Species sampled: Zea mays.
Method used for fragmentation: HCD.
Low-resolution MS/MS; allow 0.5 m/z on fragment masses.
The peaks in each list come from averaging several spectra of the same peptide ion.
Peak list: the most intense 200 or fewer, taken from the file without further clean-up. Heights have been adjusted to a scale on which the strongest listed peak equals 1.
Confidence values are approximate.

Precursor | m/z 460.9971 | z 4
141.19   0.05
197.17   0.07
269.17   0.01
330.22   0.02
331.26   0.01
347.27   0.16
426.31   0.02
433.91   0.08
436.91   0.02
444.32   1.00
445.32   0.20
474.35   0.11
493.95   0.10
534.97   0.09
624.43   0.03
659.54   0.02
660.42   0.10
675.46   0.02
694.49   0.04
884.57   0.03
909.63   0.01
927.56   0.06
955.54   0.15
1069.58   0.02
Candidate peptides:
1) RGLFHSDAALLTDPATR 90%
Modifications: none
Formula: C80H129N25O25
Calculated monoisotopic mass: 1839.9591 Da
Backbone bonds with an ion: 7 of 16
Stretches of unproven order: R1-F4, H5-A8, T12-D13, A15-R17
Peaks accounted for: 197.17 -> b2-17; 330.22 -> y3-17; 347.27 -> y3; 426.31 -> y4-18; 433.91 -> b8-18^2; 444.32 -> y4; 445.32 -> y4 M+1; 474.35 -> b4; 534.97 -> b10^2; 660.42 -> y6; 884.57 -> b8; 927.56 -> a9; 955.54 -> b9